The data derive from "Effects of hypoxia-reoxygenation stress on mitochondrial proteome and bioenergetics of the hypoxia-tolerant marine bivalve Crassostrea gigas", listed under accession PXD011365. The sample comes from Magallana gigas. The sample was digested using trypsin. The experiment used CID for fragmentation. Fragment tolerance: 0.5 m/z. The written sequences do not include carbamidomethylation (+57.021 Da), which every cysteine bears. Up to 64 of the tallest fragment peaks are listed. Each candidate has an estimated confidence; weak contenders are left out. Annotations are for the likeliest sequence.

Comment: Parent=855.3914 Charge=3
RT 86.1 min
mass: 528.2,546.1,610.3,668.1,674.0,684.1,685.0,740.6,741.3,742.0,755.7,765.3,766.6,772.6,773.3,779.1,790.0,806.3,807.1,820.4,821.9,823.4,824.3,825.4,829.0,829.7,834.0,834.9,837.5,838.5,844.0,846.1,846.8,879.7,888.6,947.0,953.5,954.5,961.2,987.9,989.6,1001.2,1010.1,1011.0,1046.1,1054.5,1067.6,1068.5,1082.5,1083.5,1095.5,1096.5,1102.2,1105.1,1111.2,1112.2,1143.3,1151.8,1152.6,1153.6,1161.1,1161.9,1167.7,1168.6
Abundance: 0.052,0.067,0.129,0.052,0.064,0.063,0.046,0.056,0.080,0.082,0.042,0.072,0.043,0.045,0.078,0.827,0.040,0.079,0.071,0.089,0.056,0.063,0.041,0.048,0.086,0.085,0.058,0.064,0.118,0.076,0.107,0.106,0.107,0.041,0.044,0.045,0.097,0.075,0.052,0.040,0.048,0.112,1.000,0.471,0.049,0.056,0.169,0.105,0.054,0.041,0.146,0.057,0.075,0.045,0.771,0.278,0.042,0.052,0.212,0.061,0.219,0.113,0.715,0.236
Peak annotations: 953.5: y8+; 1082.5: y9+; 610.3: y10++; 1010.1: y17++; 1067.6: y18++; 1111.2: y19++; 1167.7: y20++; 779.1: y20+++; 742.0: b13++; 834.9: b15++; 1161.1: b20++; 1001.2: y17-H2O++; 528.2: b5-H2O+; 1095.5: b19-H2O++; 741.3: y12++ or y19+++; 954.5: y8+ isotope
ID: TEISDPSEHSFDHEGQFYTIPK
Conf.: 0.99
Formula: C114H162N28O40
Theoretical neutral mass: 2563.1503 Da
Explained intensity: 53%
Backbone bonds with an ion: 9 of 21
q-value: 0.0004
Precursor neutral mass: 2563.152 Da
Order not fixed by the main ion series: T1-E2, P6-D12, Q16-I20, P21-K22